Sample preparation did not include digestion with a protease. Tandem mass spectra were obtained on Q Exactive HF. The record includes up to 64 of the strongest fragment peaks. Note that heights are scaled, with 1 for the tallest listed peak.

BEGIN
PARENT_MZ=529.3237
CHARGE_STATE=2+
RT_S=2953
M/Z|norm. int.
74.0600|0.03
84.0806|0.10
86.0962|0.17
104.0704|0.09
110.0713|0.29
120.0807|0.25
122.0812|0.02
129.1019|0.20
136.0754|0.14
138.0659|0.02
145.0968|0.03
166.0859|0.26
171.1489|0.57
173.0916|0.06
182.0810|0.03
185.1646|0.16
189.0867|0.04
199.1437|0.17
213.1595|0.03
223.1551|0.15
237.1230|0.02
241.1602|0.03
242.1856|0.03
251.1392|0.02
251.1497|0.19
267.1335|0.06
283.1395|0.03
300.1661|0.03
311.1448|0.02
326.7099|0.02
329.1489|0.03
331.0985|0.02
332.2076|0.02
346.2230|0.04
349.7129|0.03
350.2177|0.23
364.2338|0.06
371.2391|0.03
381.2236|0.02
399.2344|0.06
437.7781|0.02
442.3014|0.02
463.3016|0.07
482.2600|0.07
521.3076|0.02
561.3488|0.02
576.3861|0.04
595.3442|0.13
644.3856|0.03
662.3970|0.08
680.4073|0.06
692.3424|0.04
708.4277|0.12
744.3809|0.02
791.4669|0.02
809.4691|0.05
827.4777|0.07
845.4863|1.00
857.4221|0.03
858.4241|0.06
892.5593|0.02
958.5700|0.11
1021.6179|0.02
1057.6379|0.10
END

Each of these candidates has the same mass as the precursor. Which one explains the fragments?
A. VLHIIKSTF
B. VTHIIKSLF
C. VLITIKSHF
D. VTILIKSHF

A fits best. Matches among the b and y ions: 12 for A, 3 for B, 5 for C and 3 for D.

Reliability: very high
Peaks accounted for:
166.09 y1
267.13 y2
482.26 y4
595.34 y5
708.43 y6
845.49 y7
958.57 y8
213.16 b2
350.22 b3
463.30 b4
576.39 b5
892.56 b8
827.48 y7-H2O
332.21 b3-H2O
437.78 b8-H2O^2
185.16 a2
1057.64 p
189.09 int ST
223.16 int LH-CO
242.19 int IK
251.15 int LH
364.23 int LHI
442.30 int IIKS
74.06 imm T
84.08 imm K-NH3
86.10 imm L/I
110.07 imm H
120.08 imm F